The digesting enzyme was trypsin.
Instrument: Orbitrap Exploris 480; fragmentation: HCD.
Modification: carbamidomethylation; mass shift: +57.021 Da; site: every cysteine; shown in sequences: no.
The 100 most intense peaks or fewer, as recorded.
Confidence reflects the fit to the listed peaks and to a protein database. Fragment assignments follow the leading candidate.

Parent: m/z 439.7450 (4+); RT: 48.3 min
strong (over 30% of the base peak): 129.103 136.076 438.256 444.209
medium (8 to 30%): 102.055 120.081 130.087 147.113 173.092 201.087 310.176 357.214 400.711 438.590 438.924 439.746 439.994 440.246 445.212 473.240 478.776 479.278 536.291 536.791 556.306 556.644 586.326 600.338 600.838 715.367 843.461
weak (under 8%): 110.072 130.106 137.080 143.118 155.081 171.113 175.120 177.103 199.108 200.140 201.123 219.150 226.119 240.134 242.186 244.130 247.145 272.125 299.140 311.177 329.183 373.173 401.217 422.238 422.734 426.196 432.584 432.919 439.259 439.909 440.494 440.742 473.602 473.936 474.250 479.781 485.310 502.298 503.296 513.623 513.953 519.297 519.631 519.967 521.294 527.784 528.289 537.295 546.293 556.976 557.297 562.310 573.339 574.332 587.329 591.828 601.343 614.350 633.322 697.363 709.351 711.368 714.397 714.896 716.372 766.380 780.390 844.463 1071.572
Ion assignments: imm. E = 102.06, y1-H2O+ = 129.10, y1-NH3+ = 130.09, y1-H2O+ M+1 = 130.11, imm. Y = 136.08, imm. Y M+1 = 137.08, y1+ = 147.11, a2+ = 173.09, b2+ = 201.09, internal LK = 242.19, internal KD = 244.13, y2+ = 310.18, y2+ M+1 = 311.18, b3+ = 329.18, internal KDL = 357.21, internal EKD = 373.17, b7++ = 400.71, y6++ = 422.24, b4-H2O+ = 426.20, p++++ = 439.75, p++++ M+1 = 439.99, p++++ M+2 = 440.25, p++++ M+3 = 440.49, b4+ = 444.21, b4+ M+1 = 445.21, y3+ = 473.24, y7++ = 478.78, y7++ M+1 = 479.28, y7++ M+2 = 479.78, internal KDLK = 485.31, y12+++ = 519.30, y12+++ M+1 = 519.63, y12+++ M+2 = 519.97, y8++ = 536.29, y8++ M+1 = 536.79, y8++ M+2 = 537.30, b5+ = 557.30, y13+++ = 562.31, y4+ = 586.33, y4+ M+1 = 587.33, y9-NH3++ = 591.83, y9++ = 600.34, y9++ M+1 = 600.84, y9++ M+2 = 601.34, y5-H2O+ = 697.36, y11++ = 714.40, y11++ M+1 = 714.90, y5+ = 715.37, y5+ M+1 = 716.37, y6+ = 843.46, y6+ M+1 = 844.46, y8+ = 1071.57
ID: AEKDLKDIKELYYK
Match confidence: almost certain, 99%
Modified residues: none
Chemical formula: C81H130N18O25
Precursor mass error: +3.1 ppm
Explained intensity: 71%
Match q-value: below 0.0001